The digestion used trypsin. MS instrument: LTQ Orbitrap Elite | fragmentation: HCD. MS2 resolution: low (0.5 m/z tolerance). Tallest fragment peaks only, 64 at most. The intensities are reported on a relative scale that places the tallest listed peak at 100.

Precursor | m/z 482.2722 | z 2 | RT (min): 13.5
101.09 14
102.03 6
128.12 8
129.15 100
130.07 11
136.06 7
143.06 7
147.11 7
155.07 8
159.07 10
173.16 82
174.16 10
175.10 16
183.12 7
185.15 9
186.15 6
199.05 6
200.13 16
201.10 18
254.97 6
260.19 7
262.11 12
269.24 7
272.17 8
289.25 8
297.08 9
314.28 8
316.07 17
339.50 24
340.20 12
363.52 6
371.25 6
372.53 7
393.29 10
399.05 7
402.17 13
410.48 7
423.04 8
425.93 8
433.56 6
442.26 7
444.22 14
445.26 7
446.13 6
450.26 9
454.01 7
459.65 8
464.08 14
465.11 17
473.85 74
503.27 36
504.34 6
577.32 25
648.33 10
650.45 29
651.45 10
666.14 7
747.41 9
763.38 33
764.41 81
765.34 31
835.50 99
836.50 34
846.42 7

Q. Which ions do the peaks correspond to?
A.
835.50,y7
764.41,y6
503.27,y4
836.50,y7 isotope
765.34,y6 isotope
650.45,y5
175.10,y1
200.13,b2
101.09,a1
444.22,b4-NH3
402.17,y3
651.45,y5 isotope
747.41,y6-NH3
297.08,b3-NH3
272.17,y2-NH3
289.25,y2
314.28,b3
183.12,b2-NH3
504.34,y4 isotope

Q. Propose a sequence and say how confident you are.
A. KANFTLNR, very strong

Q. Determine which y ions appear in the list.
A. y1, y2, y3, y4, y5, y6 and y7.

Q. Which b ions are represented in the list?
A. b2 and b3.

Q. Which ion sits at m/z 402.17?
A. At m/z 402.17 the ion is y3, which denotes the last 3 residues (LNR), charge 1+.